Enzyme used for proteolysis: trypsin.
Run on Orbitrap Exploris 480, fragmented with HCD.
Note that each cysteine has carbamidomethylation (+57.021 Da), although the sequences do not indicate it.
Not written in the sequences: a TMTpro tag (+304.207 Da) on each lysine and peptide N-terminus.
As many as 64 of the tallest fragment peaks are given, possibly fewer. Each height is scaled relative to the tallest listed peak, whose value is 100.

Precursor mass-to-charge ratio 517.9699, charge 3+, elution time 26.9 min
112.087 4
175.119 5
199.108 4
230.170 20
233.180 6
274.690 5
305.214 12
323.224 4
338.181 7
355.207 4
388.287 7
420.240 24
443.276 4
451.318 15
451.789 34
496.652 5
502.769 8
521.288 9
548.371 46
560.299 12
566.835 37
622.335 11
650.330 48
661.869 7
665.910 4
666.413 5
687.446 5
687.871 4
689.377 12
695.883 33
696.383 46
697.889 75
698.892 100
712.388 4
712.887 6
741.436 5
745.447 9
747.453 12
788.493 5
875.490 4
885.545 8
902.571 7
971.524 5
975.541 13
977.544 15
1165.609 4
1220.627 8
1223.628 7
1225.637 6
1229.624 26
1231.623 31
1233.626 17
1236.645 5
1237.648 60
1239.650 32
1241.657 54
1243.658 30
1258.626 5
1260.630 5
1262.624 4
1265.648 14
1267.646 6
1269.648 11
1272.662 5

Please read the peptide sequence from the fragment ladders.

Taking the precursor at m/z 517.9699 with its charge of 3+, we get a neutral mass of 1550.888 Da.

y-ion series, C-terminus onward, starting at 19.018 (water plus a proton):
y1 451.318: +432.300 = K(+304.21)
y2 548.371: +97.053 = P
y 902.571: +354.200 = a stretch that the mass alone does not identify
From the last y ion up to MH+: 649.32 = a stretch that the mass alone does not identify

The b series goes from the N-terminus, and its starting value is a proton (1.007):
b1 420.240: +419.233 = D with the terminal +304.21
b2 521.288: +101.048 = T
b3 650.330: +129.042 = E

The steps fix DTE<354.200>PK, where a mass stands for residues that they leave open.

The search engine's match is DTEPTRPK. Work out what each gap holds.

354.200 Da is PTR, whose residues add up to 354.202.
Total: 1550.891 Da calculated, 1550.888 Da from the precursor.

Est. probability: 95%
Ions assigned: 650.330 b3 | 548.371 y2 | 566.835 y7(2+) | 451.789 y5(2+) | 420.240 b1 | 451.318 y1 | 305.214 cleaved tag | 622.335 a3 | 521.288 b2 | 885.545 y5-NH3 | 502.769 b6(2+) | 902.571 y5 | 687.446 y3-NH3 | 274.690 y2(2+) | 788.493 y4-NH3 | 443.276 y5-NH3(2+) | 355.207 internal-PTR | 112.087 Imm-R-NH3